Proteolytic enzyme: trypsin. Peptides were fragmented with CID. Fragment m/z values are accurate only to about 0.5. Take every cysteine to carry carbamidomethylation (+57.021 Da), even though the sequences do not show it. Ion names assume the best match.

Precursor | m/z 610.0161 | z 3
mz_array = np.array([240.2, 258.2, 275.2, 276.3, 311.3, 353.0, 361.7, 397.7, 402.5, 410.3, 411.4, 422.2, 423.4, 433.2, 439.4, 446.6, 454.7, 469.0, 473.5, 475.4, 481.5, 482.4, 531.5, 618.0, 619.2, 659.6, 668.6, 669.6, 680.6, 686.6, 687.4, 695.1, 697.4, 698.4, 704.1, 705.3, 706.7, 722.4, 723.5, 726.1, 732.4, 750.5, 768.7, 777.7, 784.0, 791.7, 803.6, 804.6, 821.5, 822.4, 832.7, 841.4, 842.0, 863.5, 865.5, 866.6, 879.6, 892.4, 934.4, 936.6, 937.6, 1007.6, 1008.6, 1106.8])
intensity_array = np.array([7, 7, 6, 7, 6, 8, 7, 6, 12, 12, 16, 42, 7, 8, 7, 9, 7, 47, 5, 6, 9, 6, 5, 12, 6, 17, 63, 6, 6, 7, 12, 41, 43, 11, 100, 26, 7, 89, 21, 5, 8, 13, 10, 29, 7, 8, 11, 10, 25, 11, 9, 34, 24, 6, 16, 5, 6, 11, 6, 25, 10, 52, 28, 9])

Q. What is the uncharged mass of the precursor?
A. With 1.00728 as the proton mass, (m/z − 1.00728) × 3 = 1827.026 Da.

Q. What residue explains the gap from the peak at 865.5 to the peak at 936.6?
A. Difference 71.1, in line with alanine (A) (residue mass 71.0).

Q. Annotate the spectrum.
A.
275.2 → y2+
422.2 → y3+
722.4 → y6+
361.7 → y6++
821.5 → y7+
411.4 → y7++
892.4 → y8+
446.6 → y8++
680.6 → y13++
697.4 → b6+
397.7 → b7++
865.5 → b8+
433.2 → b8++
936.6 → b9+
469.0 → b9++
1007.6 → b10+
1106.8 → b11+
618.0 → b12++
668.6 → b13++
704.1 → b14++
777.7 → b15++
841.4 → b16++
258.2 → y2-NH3+
659.6 → b13-H2O++
695.1 → b14-H2O++
832.7 → b16-H2O++
423.4 → y3+ 13C
698.4 → b6+ 13C
723.5 → y6+ 13C
822.4 → y7+ 13C
866.6 → b8+ 13C
937.6 → b9+ 13C
1008.6 → b10+ 13C

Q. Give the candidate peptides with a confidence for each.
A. KLNIEVPAAAVQTAFQK
Assignment confidence: 0.99

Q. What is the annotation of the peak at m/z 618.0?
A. The peak at m/z 618.0 is assigned to b12++, which represents the first 12 residues (KLNIEVPAAAVQ), charge 2+.

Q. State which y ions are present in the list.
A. y2, y3, y6, y7, y8 and y13.